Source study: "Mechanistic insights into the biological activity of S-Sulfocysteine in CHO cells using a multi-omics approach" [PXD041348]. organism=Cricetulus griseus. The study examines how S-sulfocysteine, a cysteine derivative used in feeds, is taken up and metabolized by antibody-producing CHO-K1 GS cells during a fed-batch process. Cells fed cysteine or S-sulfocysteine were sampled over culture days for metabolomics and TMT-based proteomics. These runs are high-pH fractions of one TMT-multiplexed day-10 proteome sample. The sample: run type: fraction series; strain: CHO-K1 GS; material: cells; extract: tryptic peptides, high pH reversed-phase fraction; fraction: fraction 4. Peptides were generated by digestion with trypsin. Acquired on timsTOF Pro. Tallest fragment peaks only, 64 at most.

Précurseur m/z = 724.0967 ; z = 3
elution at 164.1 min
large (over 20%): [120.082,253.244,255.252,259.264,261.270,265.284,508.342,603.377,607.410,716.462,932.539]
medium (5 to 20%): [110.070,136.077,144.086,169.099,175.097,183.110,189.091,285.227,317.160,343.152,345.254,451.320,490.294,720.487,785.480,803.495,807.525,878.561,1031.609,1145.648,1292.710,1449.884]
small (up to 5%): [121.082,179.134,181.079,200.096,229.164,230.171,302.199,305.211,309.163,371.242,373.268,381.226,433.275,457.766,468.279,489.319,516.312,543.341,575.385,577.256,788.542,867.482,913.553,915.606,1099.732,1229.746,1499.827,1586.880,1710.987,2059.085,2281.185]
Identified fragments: 451.320 [y1 +K(+304.21)], 508.342 [y2 +G], 607.410 [y3 +V], 720.487 [y4 +L], 807.525 [y5 +S], 878.561 [y6 +A], 433.275 [b1 +(+304.21)-Q], 490.294 [b2 +G], 603.377 [b3 +L], 716.462 [b4 +L], 803.495 [b5 +S], 932.539 [b6 +E], 1031.609 [b7 +V], 1145.648 [b8 +N], 1292.710 [b9 +F], 785.480 [b5-H2O], 575.385 [a3], 120.082 [imm. F]
Candidate: (+304.21)-QGLLSEVNFASLVGK(+304.21)
ID confidence: 99%
Modified residues: a TMTpro tag on the N-terminus and a TMTpro tag on K15 | Calculated mass: 2169.2654 Da | Error: +1.3 ppm | Cleavages seen: 14 of 14 | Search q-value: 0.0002 | Protein's organism: Cricetulus griseus | Observed mass: 2169.268 Da | Residues the ladder does not order: none